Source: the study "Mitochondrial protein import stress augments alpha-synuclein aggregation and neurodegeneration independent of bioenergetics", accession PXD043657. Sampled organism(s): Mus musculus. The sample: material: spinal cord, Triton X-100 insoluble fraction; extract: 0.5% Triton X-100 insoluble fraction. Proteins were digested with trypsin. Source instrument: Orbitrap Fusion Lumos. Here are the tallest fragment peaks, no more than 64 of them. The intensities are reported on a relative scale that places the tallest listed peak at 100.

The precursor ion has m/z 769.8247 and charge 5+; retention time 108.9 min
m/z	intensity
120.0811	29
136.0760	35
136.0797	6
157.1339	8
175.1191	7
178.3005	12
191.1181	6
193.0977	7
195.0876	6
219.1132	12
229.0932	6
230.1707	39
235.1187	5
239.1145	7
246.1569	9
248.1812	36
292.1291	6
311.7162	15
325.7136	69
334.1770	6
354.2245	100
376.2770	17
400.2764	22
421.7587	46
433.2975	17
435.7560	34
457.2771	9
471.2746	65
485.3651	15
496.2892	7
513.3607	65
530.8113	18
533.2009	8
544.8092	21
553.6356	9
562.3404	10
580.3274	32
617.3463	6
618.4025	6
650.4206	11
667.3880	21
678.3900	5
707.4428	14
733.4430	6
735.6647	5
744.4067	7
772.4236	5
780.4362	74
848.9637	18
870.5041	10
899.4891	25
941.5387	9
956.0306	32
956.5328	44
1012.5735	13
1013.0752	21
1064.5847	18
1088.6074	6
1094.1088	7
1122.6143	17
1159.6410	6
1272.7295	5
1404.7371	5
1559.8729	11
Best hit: (tmt)-LGIHGYAFAITNNGYILTHPELRPLYEEGK(tmt)
Posterior probability: 0.99
Other possibilities: -
PTMs: a TMT 6/10/11-plex tag on the N-terminus and a TMT 6/10/11-plex tag on K30; Formula: C173[13C]8H276N42[15N]2O48; Monoisotopic mass: 3844.0718 Da; Precursor mass error: +4.0 ppm; Matched intensity: 81%; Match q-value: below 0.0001; Taxon: Mus musculus; Order taken from the database: L1-G2, T11-N13, P20-E21, L22-R23, P24-E27
Assigned peaks:
120.0811	29	Imm-F
136.0760	35	Imm-Y
136.0797	6	unknown
157.1339	8	unknown
175.1191	7	unknown
178.3005	12	unknown
191.1181	6	int(AF-28)
193.0977	7	unknown
195.0876	6	int(HG)
219.1132	12	int(AF)
229.0932	6	int(NN)
230.1707	39	whole tag
235.1187	5	int(HP)
239.1145	7	int(TH)
246.1569	9	unknown
248.1812	36	unknown
292.1291	6	int(GYA)
311.7162	15	unknown
325.7136	69	b4(2+)
334.1770	6	int(GYI)
354.2245	100	b5(2+)
376.2770	17	y1
400.2764	22	b2
421.7587	46	unknown
433.2975	17	y2
435.7560	34	b6(2+)
457.2771	9	unknown
471.2746	65	b7(2+)
485.3651	15	a3
496.2892	7	int(PELR)
513.3607	65	b3
530.8113	18	unknown
533.2009	8	unknown
544.8092	21	b8(2+)
553.6356	9	unknown
562.3404	10	y3
580.3274	32	b9(2+)
617.3463	6	unknown
618.4025	6	unknown
650.4206	11	b4
667.3880	21	y9(2+)
678.3900	5	b11-18(2+)
707.4428	14	b5
733.4430	6	unknown
735.6647	5	unknown
744.4067	7	unknown
772.4236	5	unknown
780.4362	74	y11(2+)
848.9637	18	y12(2+)
870.5041	10	b6
899.4891	25	y13(2+)
941.5387	9	b7
956.0306	32	y14(2+)
956.5328	44	y14(2+) isotope
1012.5735	13	y15(2+)
1013.0752	21	y15(2+) isotope
1064.5847	18	y7
1088.6074	6	b8
1094.1088	7	y16(2+)
1122.6143	17	y17(2+)
1159.6410	6	b9
1272.7295	5	b10
1404.7371	5	unknown
1559.8729	11	y11